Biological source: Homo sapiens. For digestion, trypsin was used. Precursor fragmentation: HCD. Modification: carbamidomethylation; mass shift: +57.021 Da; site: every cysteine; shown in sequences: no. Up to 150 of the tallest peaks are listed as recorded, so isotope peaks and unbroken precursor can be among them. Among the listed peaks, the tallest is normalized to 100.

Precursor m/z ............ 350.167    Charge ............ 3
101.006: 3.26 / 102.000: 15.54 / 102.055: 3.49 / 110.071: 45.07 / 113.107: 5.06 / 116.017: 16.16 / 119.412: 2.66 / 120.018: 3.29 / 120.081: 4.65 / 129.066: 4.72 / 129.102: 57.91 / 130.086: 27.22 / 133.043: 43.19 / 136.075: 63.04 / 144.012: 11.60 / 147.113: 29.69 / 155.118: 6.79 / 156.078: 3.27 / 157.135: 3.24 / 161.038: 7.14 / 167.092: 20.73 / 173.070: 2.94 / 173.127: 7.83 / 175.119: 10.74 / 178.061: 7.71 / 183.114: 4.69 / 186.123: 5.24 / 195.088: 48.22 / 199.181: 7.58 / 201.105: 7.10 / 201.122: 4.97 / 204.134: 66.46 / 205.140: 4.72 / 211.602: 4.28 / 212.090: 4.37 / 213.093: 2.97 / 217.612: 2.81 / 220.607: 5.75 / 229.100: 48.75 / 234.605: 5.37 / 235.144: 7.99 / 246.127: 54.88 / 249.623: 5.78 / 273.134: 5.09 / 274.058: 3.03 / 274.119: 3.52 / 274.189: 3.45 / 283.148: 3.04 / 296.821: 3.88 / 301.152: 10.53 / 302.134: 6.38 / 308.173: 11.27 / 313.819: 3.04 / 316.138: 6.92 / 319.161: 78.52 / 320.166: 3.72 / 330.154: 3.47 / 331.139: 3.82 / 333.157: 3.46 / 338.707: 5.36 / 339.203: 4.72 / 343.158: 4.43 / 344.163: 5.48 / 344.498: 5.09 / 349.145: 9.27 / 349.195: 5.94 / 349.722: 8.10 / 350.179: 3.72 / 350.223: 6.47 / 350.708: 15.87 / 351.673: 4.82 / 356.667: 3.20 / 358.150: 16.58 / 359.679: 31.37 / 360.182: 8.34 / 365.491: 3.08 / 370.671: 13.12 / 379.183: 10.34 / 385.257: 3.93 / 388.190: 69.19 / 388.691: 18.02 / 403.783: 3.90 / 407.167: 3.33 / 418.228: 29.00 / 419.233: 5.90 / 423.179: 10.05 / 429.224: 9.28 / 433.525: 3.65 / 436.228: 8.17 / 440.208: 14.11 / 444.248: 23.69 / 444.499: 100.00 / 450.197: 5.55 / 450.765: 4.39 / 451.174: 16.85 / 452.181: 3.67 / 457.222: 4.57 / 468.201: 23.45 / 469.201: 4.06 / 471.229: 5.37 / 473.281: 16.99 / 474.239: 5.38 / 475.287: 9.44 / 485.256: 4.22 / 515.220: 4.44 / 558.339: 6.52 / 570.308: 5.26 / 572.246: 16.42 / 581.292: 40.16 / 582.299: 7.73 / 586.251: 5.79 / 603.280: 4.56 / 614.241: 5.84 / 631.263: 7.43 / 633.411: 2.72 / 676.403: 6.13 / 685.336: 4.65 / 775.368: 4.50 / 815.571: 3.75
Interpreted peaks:
mz,ion
110.071,H immonium
129.102,y1-H2O
130.086,y1-NH3
133.043,a1
136.075,Y immonium
147.113,y1
167.092,int. GH-CO
186.123,y2-H2O
195.088,int. GH
201.105,y4-NH3^2+
204.134,y2
205.140,y2 iso1
234.605,b4^2+
246.127,a2
274.119,b2
296.821,y8^3+
301.152,y3-H2O
302.134,y3-NH3
308.173,int. LGH
316.138,b5^2+
319.161,y3
320.166,y3 iso1
331.139,b3
344.163,precursor-H2O^3+
344.498,precursor-H2O^3+ iso1
356.667,b6-H2O^2+
358.150,int. GHY
359.679,y6^2+
360.182,y6^2+ iso1
388.190,y7^2+
388.691,y7^2+ iso1
418.228,y4
419.233,y4 iso1
423.179,b7^2+
440.208,a4
450.197,b4-H2O
457.222,int. GHYV
468.201,b4
469.201,b4 iso1
515.220,int. HYVN[Deamidated]
581.292,y5
582.299,y5 iso1
631.263,b5
775.368,y7
Peptide: CLGHYVN[Deamidated]GK
Probability: 0.99
Mods: deamidation on N7
Molecular formula: C45H69N13O14S
Explained intensity: 60%
Backbone bonds with an ion: 8 of 8
Source protein: Aldehyde dehydrogenase family 16 member A1 (ALDH16A1, Q8IZ83)
Organism: Homo sapiens